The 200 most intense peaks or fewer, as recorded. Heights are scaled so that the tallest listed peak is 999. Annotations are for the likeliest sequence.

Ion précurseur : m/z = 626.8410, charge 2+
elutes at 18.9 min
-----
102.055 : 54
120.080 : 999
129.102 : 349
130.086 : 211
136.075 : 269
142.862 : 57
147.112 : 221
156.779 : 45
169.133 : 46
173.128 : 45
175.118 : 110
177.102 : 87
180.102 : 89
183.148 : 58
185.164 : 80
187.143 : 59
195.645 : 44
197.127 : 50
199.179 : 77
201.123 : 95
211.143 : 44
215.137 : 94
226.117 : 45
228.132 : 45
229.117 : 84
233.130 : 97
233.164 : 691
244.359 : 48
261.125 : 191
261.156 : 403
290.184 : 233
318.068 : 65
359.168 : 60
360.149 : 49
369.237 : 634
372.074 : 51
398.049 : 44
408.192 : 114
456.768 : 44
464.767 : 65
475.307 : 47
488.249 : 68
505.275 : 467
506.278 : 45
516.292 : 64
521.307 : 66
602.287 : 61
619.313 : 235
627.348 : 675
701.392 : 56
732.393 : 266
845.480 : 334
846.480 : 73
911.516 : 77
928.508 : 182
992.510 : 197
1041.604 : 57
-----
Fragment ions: 120.080 [Imm-F] | 233.164 [a2] | 505.275 [y4] | 261.156 [b2] | 129.102 [y1-H2O] | 845.480 [y7] | 732.393 [y6] | 619.313 [y5] | 147.112 [y1] | 130.086 [y1-NH3] | 992.510 [b8] | 261.125 [int. LM(ox)] | 408.192 [b3] | 233.130 [int. LM(ox)-CO] | 846.480 [y7 iso1] | 488.249 [y4-NH3] | 602.287 [y5-NH3] | 359.168 [int. NPF] | 1041.604 [y9-CH4SO] | 228.132 [int. IN] | 506.278 [y4 iso1]
First choice: FLM(ox)IINPFNK, probability 99%
Error: -0.9 ppm
Intensity explained: 57%
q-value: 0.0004
Protein match: Probable UDP-glucose:glycoprotein glucosyltransferase A (ggtA, Q8T191)
Protein's organism: Dictyostelium discoideum
Precursor neutral mass: 1251.667 Da
Residues whose order the peaks leave open: F1-L2, P7-F8

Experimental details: Species listed for the study: Dictyostelium discoideum and Salmonella enterica subsp. enterica serovar Typhimurium str. 14028S. Vacuole-enriched fractions run on NuPAGE 4-12% gel, each lane cut into 10 slices, reduced, alkylated, in-gel trypsin digestion, C18 desalting; nano-LC (EASY-nLC 1000, 15 cm C18, 30 min gradient) on Q Exactive Plus, DDA top-10 HCD. Recorded for this sample: fraction: gel slice 3. The proteins underwent trypsin digestion. Acquired with HCD fragmentation.